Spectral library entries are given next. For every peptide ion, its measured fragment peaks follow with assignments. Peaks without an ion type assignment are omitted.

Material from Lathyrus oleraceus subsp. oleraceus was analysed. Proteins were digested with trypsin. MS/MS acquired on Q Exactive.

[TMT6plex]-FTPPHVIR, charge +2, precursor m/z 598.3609
110.071=26 Imm-H,
175.119=42 y_1,
209.139=12 internal HV-28,
230.170=70 cleaved tag,
235.119=26 internal PH,
237.134=11 internal HV,
332.172=11 internal PPH,
334.187=8 internal PHV,
349.243=25 a_1,
377.238=38 b_1,
431.240=30 internal PPHV,
450.293=13 a_2,
460.275=20 b_2-18,
478.286=100 b_2,
544.324=10 internal PPHVI,
547.343=47 a_3,
575.337=63 b_3,
621.383=11 y_5,
672.388=11 b_4,
701.408=28 y_6-17,
718.435=55 y_6,
781.456=57 a_5,
809.450=68 b_5,
819.483=18 y_7,
1195.709=49 parent
How sure: secure, 99%

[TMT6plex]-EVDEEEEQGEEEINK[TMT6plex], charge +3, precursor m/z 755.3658
159.076=7 internal GE-28,
187.071=17 internal GE,
230.170=70 cleaved tag,
231.098=5 internal EE-28,
241.082=33 internal EE-18,
259.092=24 internal EE,
298.103=11 internal GEE-18,
316.114=6 internal GEE,
331.218=7 a_1,
359.212=29 b_1,
376.275=42 y_1,
458.281=21 b_2,
473.293=16 y_2-17,
490.319=100 y_2,
573.308=75 b_3,
603.403=39 y_3,
674.360=9 a_4,
702.351=64 b_4,
732.446=24 y_4,
803.398=17 a_5,
831.393=84 b_5,
843.475=6 y_5-18,
861.487=15 y_5,
932.443=18 a_6,
960.436=71 b_6,
1047.560=12 y_7,
1061.480=13 a_7,
1089.477=35 b_7,
1217.537=7 b_8
How sure: secure, 99%

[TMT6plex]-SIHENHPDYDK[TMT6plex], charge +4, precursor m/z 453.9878
110.072=100 Imm-H,
136.075=19 Imm-Y,
230.170=57 cleaved tag,
317.202=27 b_1,
376.276=42 y_1,
402.291=11 a_2,
405.719=8 b_5(2+),
430.287=34 b_2,
474.246=10 b_6(2+),
491.303=12 y_2,
567.347=9 b_3,
654.365=11 y_3,
696.390=9 b_4,
810.430=11 b_5
How sure: secure, 99%

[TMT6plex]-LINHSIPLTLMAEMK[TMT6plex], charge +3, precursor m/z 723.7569
110.072=47 Imm-H,
183.149=19 internal IP-28,
187.145=6 internal LT-28,
211.144=16 internal IP,
215.139=5 internal LT,
230.170=52 cleaved tag,
294.181=25 internal PLT-18,
312.191=14 internal PLT,
315.259=6 a_1,
343.255=15 b_1,
376.276=31 y_1,
456.338=18 b_2,
507.317=24 y_2,
570.381=69 b_3,
636.359=14 y_3,
690.410=6 b_4-17,
766.477=25 a_5,
776.459=100 b_5-18,
794.473=74 b_5,
838.437=19 y_5,
889.546=20 b_6-18,
907.557=7 b_6,
1052.571=6 y_7
How sure: secure, 99%